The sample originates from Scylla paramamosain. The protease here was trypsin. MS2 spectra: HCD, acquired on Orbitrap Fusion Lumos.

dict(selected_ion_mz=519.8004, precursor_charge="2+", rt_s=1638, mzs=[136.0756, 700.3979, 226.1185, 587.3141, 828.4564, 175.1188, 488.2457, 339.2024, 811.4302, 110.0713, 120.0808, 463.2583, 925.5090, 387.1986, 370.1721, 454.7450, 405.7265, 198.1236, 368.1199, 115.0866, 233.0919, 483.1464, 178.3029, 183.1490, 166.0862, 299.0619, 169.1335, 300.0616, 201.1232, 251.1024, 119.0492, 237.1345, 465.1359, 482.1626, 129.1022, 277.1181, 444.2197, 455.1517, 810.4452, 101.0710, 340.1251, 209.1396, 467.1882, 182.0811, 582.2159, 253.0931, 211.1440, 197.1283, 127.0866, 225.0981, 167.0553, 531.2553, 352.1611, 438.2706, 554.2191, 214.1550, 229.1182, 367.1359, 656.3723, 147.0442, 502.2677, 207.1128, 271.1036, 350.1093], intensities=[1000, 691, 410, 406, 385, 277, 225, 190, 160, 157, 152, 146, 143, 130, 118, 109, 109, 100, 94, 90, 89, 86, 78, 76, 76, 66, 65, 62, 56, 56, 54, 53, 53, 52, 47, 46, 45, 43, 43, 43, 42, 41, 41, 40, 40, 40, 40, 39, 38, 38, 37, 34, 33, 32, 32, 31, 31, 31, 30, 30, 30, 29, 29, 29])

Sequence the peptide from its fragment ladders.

The precursor is at m/z 519.8004, its charge is 2+, and its neutral mass is 1037.586 Da.

The y series is read from the C-terminus and starts from water plus a proton (19.018):
y1 175.1188: +156.1010 = R
y3 387.1986: +212.0798 = a gap that fits D + P (order open)
y4 488.2457: +101.0471 = T
y5 587.3141: +99.0684 = V
y6 700.3979: +113.0838 = L/I
y7 828.4564: +128.0585 = Q
y8 925.5090: +97.0526 = P
Gap from the last y ion to MH+: 113.08 = L/I

The b series goes from the N-terminus, and its starting value is a proton (1.007):
b2 211.1440: +210.1367 = a gap that fits L/I + P (order open)
b3 339.2024: +128.0584 = Q

Combined: LPQLVT(212.0798 Da)R. These steps give only the mass of each gap. L = Leu or Ile.

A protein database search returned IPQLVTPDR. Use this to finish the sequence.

212.0798 Da is PD, whose residues add up to 212.080.
The peptide's calculated mass is 1037.587 Da.

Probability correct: 99%
Assignments:
101.0710 → immonium Q
175.1188 → y1
183.1490 → a2
198.1236 → internal-PQ-CO
201.1232 → internal-VT
211.1440 → b2
226.1185 → internal-PQ
339.2024 → b3
370.1721 → y3-NH3
387.1986 → y3
405.7265 → y7-H2O++
438.2706 → internal-PQLV
454.7450 → y8-NH3++
463.2583 → y8++
488.2457 → y4
587.3141 → y5
700.3979 → y6
810.4452 → y7-H2O
811.4302 → y7-NH3
828.4564 → y7
925.5090 → y8